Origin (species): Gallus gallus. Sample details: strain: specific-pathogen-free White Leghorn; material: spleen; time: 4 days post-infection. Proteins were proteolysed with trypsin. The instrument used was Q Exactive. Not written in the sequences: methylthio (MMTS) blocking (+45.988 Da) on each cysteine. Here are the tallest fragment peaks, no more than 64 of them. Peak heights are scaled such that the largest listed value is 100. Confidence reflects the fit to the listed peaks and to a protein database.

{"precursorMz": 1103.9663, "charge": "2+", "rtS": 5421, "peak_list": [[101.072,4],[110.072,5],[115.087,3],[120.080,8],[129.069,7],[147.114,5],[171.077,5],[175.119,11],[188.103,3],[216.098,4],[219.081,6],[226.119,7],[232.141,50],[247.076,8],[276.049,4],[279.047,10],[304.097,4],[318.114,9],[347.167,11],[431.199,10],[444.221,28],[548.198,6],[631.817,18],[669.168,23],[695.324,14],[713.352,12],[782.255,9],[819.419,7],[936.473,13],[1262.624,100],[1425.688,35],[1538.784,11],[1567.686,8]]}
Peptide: DMGSCEIYPQTIQHNPN[Deamidated]GR
Confidence in the match: secure
Modifications: deamidation on N17; Molecular formula: C90H139N27O32S3; Monoisotopic mass: 2205.9242 Da; Error: -2.8 ppm; Explained intensity: 83%; Protein match: Coatomer subunit beta' (COPB2, A0A8V1A960); Taxon: Gallus gallus; Neutral mass: 2205.918 Da; Order taken from the database: D1-M2, S4-E6, P9-T11, I12-Q13, H14-N15
Ions assigned: 175.119 (y1 +R), 232.141 (y2 +G), 347.167 (y3 +N[Deamidated]), 444.221 (y4 +P), 695.324 (y6 +HN), 936.473 (y8 +IQ), 1262.624 (y11 +PQT), 631.817 (y11²⁺), 1425.688 (y12 +Y), 713.352 (y12²⁺), 1538.784 (y13 +I), 247.076 (b2 +DM), 304.097 (b3 +G), 669.168 (b6 +SCE), 782.255 (b7 +I), 219.081 (a2), 226.119 (int(PQ)), 279.047 (int(CE)), 101.072 (immonium Q), 110.072 (immonium H)